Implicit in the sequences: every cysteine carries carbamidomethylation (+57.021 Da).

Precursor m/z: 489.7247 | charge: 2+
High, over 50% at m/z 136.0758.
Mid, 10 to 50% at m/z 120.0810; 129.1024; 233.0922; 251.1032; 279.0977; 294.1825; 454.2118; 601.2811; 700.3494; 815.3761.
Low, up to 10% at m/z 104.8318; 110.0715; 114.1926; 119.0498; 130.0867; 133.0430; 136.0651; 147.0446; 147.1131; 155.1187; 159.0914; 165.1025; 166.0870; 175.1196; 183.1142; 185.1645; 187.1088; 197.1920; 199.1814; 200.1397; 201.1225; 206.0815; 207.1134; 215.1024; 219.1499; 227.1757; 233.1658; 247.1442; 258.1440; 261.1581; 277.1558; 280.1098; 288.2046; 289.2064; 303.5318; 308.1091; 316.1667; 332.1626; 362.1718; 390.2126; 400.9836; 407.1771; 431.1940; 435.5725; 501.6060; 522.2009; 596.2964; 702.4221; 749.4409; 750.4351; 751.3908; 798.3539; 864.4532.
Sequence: YDVFCFK
Confidence: 0.99
PTMs: only the fixed ones
Matched intensity: 74%
Backbone bonds with an ion: 6 of 6
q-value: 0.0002
Stretches of unproven order: none
Matched peaks:
120.08 → F immonium
129.10 → y1-18
130.09 → y1-17
133.04 → C(cam) immonium
136.08 → Y immonium
147.11 → y1
187.11 → internal DV-28
215.10 → internal DV
219.15 → internal VF-28
247.14 → internal VF
251.10 → a2
277.16 → y2-17
279.10 → b2
280.11 → internal FC-28
294.18 → y2
308.11 → internal FC
362.17 → internal DVF
407.18 → internal VFC
454.21 → y3
522.20 → internal DVFC
601.28 → y4
700.35 → y5
798.35 → y6-17
815.38 → y6

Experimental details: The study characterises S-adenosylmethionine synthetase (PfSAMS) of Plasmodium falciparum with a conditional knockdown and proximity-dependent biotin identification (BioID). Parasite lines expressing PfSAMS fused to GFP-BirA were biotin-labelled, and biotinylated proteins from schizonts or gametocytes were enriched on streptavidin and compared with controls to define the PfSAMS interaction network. The sample: organism: Plasmodium falciparum; strain: NF54; extract: streptavidin pull-down of biotinylated proteins; method: nanoLC-MS/MS Orbitrap Exploris 480 DDA positive mode. The enzyme used for digestion was trypsin. The fragmentation method was HCD.